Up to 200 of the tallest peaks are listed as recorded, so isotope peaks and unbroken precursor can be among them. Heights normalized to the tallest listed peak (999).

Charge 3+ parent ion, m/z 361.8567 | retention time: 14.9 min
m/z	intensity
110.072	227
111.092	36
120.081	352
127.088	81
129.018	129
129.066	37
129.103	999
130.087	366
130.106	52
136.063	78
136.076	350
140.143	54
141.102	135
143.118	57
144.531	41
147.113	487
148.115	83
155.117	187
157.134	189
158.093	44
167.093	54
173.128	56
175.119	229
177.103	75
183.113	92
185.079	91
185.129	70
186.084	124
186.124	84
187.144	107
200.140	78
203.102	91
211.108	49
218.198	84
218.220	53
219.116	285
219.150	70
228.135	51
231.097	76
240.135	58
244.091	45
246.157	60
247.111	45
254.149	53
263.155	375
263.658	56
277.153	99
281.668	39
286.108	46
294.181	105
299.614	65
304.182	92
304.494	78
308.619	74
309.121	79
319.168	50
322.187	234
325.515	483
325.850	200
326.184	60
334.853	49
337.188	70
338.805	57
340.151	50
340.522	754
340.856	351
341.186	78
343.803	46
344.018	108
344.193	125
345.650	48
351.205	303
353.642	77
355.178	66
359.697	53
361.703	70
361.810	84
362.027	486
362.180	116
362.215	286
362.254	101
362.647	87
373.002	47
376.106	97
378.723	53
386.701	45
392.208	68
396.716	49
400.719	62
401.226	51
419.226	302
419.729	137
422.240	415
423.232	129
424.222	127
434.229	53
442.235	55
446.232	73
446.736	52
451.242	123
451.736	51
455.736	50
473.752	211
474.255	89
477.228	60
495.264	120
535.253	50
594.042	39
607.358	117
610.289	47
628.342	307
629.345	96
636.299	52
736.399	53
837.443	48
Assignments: 120.081 = Imm-F, 129.103 = y(1)-H2O+, 130.087 = y(1)-NH3+, 130.106 = y(1)-H2O+ M+1, 147.113 = y(1)+, 148.115 = y(1)+ M+1, 183.113 = b(2)-CH4SO+, 219.116 = a(2)+, 247.111 = b(2)+, 277.153 = y(2)-NH3+, 294.181 = y(2)+, 304.182 = y(5)++, 340.522 = parent-CH4SO+++, 340.856 = parent-CH4SO+++ M+1, 351.205 = y(3)+, 359.697 = y(6)-H2O++, 419.226 = y(7)++, 419.729 = y(7)++ M+1, 422.240 = y(4)+, 607.358 = y(5)+, 736.399 = y(6)+, 837.443 = y(7)+
Best match: M(ox)VTEK(cam)AGFK - more likely than not, 75%; or none of these - less likely, 25%
Observed mass: 1082.548 Da

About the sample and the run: The sample originates from Homo sapiens. For digestion, trypsin was used. Mass spectrometer: Q Exactive. Fragmentation method: HCD.